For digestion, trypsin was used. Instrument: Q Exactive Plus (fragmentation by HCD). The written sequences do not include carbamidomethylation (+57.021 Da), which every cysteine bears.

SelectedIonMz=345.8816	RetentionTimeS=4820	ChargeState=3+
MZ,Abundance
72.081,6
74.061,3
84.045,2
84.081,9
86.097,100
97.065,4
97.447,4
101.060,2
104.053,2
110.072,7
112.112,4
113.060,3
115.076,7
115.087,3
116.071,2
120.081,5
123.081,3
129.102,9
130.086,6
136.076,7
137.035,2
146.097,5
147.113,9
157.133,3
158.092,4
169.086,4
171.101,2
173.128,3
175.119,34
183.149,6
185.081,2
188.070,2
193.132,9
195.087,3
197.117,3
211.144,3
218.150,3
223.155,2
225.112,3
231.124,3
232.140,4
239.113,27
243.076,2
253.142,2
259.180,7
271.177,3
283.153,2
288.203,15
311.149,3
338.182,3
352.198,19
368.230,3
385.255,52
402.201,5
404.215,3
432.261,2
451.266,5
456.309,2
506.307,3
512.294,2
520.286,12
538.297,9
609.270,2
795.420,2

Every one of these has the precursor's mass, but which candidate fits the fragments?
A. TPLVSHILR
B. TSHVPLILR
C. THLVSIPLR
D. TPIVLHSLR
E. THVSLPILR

C. Matches among the b and y ions: 2 for A, 2 for B, 8 for C, 3 for D and 5 for E.

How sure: 0.99
Identified fragments: 86.10: immonium L/I, 385.26: y3, 175.12: y1, 239.11: b2, 352.20: b3, 288.20: y2, 520.29: b5-H2O, 538.30: b5, 193.13: y3^2, 110.07: immonium H, 72.08: immonium V, 183.15: int. IP-CO, 451.27: b4, 158.09: y1-NH3, 368.23: y3-NH3, 74.06: a1, 271.18: y2-NH3, 211.14: int. IP